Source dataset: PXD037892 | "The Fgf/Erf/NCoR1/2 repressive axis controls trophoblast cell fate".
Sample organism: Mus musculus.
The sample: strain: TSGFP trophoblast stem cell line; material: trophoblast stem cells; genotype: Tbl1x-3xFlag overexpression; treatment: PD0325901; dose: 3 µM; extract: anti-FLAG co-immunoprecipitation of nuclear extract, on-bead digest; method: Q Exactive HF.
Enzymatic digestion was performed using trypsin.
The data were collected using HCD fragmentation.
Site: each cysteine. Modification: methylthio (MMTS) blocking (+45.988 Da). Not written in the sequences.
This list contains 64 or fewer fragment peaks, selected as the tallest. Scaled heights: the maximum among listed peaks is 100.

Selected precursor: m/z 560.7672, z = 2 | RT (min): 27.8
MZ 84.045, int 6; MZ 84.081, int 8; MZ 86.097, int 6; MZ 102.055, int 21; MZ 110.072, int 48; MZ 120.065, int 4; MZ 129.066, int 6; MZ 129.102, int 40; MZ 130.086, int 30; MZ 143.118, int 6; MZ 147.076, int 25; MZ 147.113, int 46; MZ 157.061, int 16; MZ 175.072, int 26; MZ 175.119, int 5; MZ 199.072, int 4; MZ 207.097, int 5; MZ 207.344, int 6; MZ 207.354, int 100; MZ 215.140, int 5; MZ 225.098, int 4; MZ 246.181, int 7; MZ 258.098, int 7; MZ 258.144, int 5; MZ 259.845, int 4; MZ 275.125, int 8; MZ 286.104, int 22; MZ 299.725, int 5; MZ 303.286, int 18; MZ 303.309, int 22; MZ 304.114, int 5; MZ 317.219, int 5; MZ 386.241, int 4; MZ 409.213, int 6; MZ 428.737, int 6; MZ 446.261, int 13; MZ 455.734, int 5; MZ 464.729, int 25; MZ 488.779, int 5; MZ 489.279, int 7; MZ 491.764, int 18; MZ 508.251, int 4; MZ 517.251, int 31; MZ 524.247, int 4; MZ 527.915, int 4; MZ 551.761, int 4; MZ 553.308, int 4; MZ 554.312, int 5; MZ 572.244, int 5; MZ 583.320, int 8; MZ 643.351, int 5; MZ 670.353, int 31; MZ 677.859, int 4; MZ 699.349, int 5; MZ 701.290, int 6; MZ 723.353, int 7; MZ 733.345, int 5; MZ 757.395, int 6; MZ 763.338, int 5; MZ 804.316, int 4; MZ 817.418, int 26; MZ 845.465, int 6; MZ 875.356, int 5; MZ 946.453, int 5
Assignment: SSEFSHEAVK
Certainty: 0.99
Other contenders: none
Modifications: none | Chemical formula: C48H73N13O18 | Calculated mass: 1119.5197 Da | Precursor error: +0.2 ppm | Share of listed intensity explained: 58% | Cleavages seen: 9 of 9 | Neutral mass: 1119.520 Da | Termini: one end was not made by the enzyme | Residues whose order the peaks leave open: none
Matched peaks:
  84.045 immonium E-H2O
  84.081 immonium K-NH3
  102.055 immonium E
  110.072 immonium H
  129.102 y(1)-H2O
  130.086 y(1)-NH3
  147.076 a(2)
  147.113 y(1)
  157.061 b(2)-H2O
  175.072 b(2)
  225.098 SH internal
  246.181 y(2)
  286.104 b(3)-H2O
  304.114 b(3)
  317.219 y(3)
  409.213 y(7)²⁺
  446.261 y(4)
  464.729 y(8)-H2O²⁺
  508.251 y(9)-H2O²⁺
  517.251 y(9)²⁺
  551.761 precursor-H2O²⁺
  583.320 y(5)
  670.353 y(6)
  804.316 b(7)
  817.418 y(7)
  875.356 b(8)